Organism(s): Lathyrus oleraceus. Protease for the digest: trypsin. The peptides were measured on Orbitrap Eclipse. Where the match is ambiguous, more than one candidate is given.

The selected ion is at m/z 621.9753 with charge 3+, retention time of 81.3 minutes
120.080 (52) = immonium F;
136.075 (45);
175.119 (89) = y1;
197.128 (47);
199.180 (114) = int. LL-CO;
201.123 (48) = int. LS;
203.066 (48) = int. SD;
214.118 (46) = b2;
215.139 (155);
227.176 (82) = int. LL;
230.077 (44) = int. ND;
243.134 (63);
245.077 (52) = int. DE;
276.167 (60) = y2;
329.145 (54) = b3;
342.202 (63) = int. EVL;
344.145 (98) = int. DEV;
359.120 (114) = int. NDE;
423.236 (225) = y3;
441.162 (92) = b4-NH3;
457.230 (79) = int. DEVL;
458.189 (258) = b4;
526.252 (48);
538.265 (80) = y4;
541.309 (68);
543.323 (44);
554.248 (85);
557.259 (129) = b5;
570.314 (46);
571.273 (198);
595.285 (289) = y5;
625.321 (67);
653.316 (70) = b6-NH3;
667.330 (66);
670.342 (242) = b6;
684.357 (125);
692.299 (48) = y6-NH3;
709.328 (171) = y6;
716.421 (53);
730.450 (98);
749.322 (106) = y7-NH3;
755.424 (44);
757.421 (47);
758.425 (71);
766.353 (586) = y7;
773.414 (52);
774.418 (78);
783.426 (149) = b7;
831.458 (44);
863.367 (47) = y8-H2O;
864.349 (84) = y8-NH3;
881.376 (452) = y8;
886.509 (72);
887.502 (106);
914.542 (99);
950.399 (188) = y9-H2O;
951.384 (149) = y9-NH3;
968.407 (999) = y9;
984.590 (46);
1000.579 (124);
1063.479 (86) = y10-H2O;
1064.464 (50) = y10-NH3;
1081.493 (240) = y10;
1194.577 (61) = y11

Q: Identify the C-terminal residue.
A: Residue: arginine (R).

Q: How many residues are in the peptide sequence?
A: The peptide has 17 residues.

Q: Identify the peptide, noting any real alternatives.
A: VNDEVLLLSDGNGDFTR
Probability correct: 99%

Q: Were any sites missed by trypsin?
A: No missed sites.

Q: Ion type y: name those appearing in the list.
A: y1, y2, y3, y4, y5, y6, y7, y8, y9, y10 and y11.

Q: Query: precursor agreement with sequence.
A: The calculated value is m/z 621.9743, and the resulting error is +1.6 ppm.